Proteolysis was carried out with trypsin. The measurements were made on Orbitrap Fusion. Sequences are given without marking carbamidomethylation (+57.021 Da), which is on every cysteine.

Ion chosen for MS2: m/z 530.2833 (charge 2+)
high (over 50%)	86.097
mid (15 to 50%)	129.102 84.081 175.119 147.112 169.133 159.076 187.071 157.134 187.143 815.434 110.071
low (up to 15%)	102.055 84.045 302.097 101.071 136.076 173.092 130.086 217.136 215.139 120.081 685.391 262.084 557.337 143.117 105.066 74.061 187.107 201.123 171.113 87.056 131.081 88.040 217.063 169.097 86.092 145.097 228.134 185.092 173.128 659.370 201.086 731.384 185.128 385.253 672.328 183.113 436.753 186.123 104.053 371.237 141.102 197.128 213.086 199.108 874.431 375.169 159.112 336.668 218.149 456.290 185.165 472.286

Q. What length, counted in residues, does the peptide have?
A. A total of 9 residues.

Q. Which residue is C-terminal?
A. Arginine, symbol R.

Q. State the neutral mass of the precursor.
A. 1058.552 Da, which is the difference m/z − 1.00728 multiplied by 2.

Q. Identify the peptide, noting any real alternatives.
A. M[Oxidation]NLQTAPIR
Chance of being right: 99%

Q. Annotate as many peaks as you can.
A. imm(T) at 74.061, imm(Q-NH3) at 84.045, imm(L/I) at 86.097, imm(N) at 87.056, imm(Q) at 101.071, imm(M) at 104.053, y1 at 175.119, b2 at 262.084, b3 at 375.169, y3 at 385.253, y4 at 456.290, y5 at 557.337, y6 at 685.391

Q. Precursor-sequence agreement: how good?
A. Calculation gives m/z 530.2844, hence an error of -2.1 ppm.

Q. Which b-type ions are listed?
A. b2 and b3.

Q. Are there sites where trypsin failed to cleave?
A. Count: 0.

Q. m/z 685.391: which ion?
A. The m/z 685.391 peak is y6, meaning the last 6 residues (QTAPIR), charge 1+.